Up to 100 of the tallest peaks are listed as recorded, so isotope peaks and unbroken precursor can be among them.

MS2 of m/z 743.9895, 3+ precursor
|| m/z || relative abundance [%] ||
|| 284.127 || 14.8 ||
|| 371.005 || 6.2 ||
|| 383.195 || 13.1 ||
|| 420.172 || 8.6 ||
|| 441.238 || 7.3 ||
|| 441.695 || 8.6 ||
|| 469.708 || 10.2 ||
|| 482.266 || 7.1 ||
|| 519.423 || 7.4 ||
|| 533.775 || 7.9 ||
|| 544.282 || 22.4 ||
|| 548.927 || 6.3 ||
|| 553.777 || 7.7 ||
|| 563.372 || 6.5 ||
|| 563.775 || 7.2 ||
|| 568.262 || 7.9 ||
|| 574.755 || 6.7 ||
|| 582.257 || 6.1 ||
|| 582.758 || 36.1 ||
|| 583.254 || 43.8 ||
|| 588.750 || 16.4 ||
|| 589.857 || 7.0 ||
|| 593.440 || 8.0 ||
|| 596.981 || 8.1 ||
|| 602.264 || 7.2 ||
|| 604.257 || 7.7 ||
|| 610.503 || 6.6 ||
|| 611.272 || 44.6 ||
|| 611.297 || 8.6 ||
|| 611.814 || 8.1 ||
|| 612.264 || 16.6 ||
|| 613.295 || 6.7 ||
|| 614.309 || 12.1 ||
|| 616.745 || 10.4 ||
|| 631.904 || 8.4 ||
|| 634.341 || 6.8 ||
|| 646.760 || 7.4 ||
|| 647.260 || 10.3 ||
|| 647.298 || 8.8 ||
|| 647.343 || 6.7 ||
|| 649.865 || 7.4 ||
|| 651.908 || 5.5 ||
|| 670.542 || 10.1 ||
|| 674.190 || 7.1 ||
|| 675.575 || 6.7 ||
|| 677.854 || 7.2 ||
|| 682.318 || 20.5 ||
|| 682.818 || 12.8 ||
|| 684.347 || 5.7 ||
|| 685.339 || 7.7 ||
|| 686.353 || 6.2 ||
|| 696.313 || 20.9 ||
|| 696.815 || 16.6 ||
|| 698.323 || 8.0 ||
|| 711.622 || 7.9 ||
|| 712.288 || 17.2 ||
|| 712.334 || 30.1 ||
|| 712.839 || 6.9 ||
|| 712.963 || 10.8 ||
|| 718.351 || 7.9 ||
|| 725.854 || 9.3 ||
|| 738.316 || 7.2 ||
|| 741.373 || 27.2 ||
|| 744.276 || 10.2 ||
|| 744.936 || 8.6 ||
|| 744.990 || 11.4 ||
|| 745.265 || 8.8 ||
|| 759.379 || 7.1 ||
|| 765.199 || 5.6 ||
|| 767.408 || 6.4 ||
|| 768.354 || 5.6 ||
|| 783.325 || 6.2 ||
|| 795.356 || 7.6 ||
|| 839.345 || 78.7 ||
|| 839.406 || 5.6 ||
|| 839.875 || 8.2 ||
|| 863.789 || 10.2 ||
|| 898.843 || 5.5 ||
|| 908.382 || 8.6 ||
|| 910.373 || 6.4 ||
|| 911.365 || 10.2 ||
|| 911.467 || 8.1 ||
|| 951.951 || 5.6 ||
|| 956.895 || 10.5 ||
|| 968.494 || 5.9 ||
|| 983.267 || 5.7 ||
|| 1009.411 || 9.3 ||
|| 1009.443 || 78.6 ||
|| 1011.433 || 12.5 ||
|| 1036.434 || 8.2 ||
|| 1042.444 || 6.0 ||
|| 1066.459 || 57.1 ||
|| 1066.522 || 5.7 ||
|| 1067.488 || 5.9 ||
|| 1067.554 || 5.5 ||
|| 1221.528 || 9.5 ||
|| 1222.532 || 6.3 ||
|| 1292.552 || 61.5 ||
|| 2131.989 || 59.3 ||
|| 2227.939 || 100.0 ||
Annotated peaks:
* 544.28 = y5
* 839.35 = y8 +GAS(ph)
* 420.17 = y8 2+
* 469.71 = y9 2+ +V
* 582.76 = y11 2+ +PE
* 1221.53 = y12 +G
* 611.27 = y12 2+
* 1036.43 = y19 2+
* 910.37 = b8
* 1009.44 = b9 +V
* 1066.46 = b10 +G
* 582.26 = b11 2+ +P
* 1292.55 = b12 +E
* 696.31 = b13 2+ +V
* 613.30 = y6-H3PO4
* 684.35 = y7-H3PO4
* 741.37 = y8-H3PO4
* 1066.52 = y11-H3PO4
* 533.78 = y11-H3PO4 2+
* 602.26 = y12-H2O 2+
* 611.81 = y13-H3PO4 2+
* 725.85 = y15-H3PO4 2+
* 951.95 = y18-H3PO4 2+
* 911.47 = b9-H3PO4
* 968.49 = b10-H3PO4
* 738.32 = p-NH3 3+
* 383.20 = int(VGPE)
* 583.25 = y11 2+ iso1
* 696.82 = b13 2+ iso1
* 1222.53 = y12 iso1
Peptide: SAAS(ph)REDLVGPEVGAS(ph)PQSGR
Assignment confidence: 65%
Competing matches: S(ph)AASREDLVGPEVGAS(ph)PQSGR (35%)
The peaks do not settle the modification site.

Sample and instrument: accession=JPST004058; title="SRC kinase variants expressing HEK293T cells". The material is from Homo sapiens. Recorded for this sample: strain: HEK293T; material: cell lysate; extract: TiO2 phosphopeptide enrichment. Digestion was done with trypsin.